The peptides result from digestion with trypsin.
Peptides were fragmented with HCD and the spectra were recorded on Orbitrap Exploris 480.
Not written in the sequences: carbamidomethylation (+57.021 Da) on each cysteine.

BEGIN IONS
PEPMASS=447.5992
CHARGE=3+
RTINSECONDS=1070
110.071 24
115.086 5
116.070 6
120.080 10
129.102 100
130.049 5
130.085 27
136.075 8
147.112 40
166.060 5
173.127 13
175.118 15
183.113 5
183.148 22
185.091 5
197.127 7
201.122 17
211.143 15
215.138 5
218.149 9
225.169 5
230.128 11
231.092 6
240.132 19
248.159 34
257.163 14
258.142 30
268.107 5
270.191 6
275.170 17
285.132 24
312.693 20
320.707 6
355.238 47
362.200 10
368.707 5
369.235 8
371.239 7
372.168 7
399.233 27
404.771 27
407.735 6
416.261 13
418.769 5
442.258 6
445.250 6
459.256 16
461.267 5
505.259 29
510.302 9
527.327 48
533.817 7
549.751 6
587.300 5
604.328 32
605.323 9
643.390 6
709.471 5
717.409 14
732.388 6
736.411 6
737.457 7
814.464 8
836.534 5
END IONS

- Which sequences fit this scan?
  1. RIEKPLVTEQK (99%)

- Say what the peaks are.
  129.102: y(1)-H2O, 527.327: b(4), 147.112: y(1), 604.328: y(5), 258.142: y(2)-NH3, 505.259: y(4), 399.233: b(3), 130.085: y(1)-NH3, 312.693: b(5)^2, 275.170: y(2), 717.409: y(6), 510.302: b(4)-NH3, 369.235: b(6)^2, 814.464: y(7), 371.239: a(3), 737.457: b(6), 533.817: b(9)^2, 407.735: y(7)^2, 270.191: b(2), 836.534: b(7), 587.300: y(5)-NH3, 709.471: a(6), 418.769: b(7)^2

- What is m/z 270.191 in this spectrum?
  You are looking at b(2) at m/z 270.191, which corresponds to the first 2 residues (RI), charge 1+.